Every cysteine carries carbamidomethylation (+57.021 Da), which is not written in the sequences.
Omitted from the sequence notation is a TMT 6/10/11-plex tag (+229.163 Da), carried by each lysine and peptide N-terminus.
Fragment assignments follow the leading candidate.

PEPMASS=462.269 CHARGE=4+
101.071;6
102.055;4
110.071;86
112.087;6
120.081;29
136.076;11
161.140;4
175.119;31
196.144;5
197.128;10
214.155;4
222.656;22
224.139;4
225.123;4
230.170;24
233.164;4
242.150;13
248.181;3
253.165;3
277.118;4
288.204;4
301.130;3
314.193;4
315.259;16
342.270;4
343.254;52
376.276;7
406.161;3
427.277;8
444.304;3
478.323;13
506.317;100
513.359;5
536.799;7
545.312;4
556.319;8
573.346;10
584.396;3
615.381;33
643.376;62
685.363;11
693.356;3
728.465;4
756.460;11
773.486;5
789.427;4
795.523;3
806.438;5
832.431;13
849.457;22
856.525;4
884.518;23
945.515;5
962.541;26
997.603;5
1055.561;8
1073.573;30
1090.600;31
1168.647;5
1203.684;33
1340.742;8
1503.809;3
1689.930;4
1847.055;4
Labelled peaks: {"b(2)": 506.32, "imm H": 110.07, "b(3)": 643.38, "b(1)": 343.25, "y(9)": 1203.68, "a(3)": 615.38, "y(8)": 1090.60, "y(1)": 175.12, "y(8)-NH3": 1073.57, "imm F": 120.08, "y(7)": 962.54, "whole tag": 230.17, "b(5)": 884.52, "y(6)": 849.46, "y(3)++": 222.66, "a(1)": 315.26, "y(6)-NH3": 832.43, "int. LQ": 242.15, "a(2)": 478.32, "b(4)": 756.46, "y(5)-NH3": 685.36, "imm Y": 136.08, "y(4)": 573.35, "y(4)-NH3": 556.32, "y(3)-NH3": 427.28, "y(10)": 1340.74, "y(8)-H2O++": 536.80, "imm Q": 101.07, "imm R-NH3": 112.09, "b(6)": 997.60, "y(7)-NH3": 945.52, "int. FE": 277.12, "int. LQ-CO": 214.16, "a(4)": 728.47, "y(2)-NH3": 314.19, "imm E": 102.06, "a(5)": 856.53, "y(11)": 1503.81, "y(3)": 444.30, "int. FEE": 406.16, "int. YH": 301.13}
Match: IYHLQLFEELRR
Confidence in the match: very high
Close rivals: -
Elemental formula: C83[13C]4H137N22[15N]O21; Share of listed intensity explained: 88%; Specificity: one end was not made by the enzyme

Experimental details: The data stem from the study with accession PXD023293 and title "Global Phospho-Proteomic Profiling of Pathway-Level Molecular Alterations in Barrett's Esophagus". Sampled organism(s): Homo sapiens. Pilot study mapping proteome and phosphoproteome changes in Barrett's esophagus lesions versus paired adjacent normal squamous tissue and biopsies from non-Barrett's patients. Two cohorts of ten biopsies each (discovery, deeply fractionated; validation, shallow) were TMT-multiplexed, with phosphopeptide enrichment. Sample conditions: material: esophageal biopsy; multiplexed: Barrett's esophagus, paired adjacent normal and non-Barrett's control biopsies. The sample was digested using trypsin. For these measurements the instrument was Q Exactive HF-X. The peak lists were processed by MaxQuant, which moves fragments of known charge to their 1+ m/z.